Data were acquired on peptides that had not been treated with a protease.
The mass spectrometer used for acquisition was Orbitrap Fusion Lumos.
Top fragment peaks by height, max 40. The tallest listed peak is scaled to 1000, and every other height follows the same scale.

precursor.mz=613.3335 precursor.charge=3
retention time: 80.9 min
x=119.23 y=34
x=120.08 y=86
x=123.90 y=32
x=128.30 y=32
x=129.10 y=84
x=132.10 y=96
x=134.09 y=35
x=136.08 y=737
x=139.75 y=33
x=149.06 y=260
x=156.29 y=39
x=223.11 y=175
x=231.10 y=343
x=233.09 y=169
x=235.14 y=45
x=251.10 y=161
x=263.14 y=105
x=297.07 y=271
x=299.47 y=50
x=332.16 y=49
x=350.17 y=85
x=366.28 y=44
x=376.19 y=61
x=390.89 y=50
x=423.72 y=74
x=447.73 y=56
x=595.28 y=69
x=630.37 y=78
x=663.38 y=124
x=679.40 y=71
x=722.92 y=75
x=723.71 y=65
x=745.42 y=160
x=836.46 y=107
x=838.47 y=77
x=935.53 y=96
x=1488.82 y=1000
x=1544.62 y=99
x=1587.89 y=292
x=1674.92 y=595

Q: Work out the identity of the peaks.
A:
231.10 → y(2) +PD
595.28 → y(5) +QVH
836.46 → y(7) +LK
935.53 → y(8) +V
663.38 → y(11)++ +VYK
1488.82 → y(12) +Y
1587.89 → y(13) +V
1674.92 → y(14) +S
251.10 → b(2) +YS
350.17 → b(3) +V
233.09 → b(2)-H2O
332.16 → b(3)-H2O
223.11 → a(2)
235.14 → VY-CO internal
263.14 → VY internal
136.08 → imm. Y

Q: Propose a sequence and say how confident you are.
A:
* YSVYVYKVLKQVHPD (high)

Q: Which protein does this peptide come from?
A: Histone H2B type 1-D (H2BC5, P58876), residues 38 to 52; number of other genes with the same peptide: 8.